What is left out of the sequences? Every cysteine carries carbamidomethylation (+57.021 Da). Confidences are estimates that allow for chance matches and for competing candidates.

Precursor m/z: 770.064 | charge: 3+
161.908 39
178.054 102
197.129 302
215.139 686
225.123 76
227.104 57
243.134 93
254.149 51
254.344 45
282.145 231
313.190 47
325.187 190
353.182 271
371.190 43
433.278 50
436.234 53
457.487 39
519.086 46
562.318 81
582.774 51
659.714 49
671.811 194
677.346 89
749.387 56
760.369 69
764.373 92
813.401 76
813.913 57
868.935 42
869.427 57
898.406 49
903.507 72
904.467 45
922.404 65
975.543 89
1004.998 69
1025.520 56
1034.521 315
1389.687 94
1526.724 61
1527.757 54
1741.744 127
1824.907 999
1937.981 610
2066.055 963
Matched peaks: 215.139 = a(2) | 225.123 = b(2)-H2O | 243.134 = b(2) | 282.145 = b(3)-H2O | 353.182 = b(4)-H2O | 371.190 = b(4) | 433.278 = y(4) | 562.318 = y(5) | 677.346 = y(6) | 813.401 = y(15)^2+ | 868.935 = y(16)-NH3^2+ | 903.507 = y(8) | 1004.998 = y(19)^2+ | 1389.687 = y(13) | 1526.724 = y(14) | 1824.907 = y(17) | 1937.981 = y(18) | 2066.055 = y(20)
Rank 1: EIGAIAQVHAENGDLIDESAKK
ID confidence: 0.99
PTMs: none; Molecular formula: C98H162N28O36; Calculated monoisotopic mass: 2307.1707 Da; Share of listed intensity explained: 66%; Cleavages seen: 11 of 21

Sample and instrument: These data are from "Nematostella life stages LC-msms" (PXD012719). Species sampled: Nematostella vectensis. The peptides come from proteins digested with trypsin. Mass spectrometer: Q Exactive. Where isotope peaks gave a fragment's charge, it was converted to its singly charged m/z.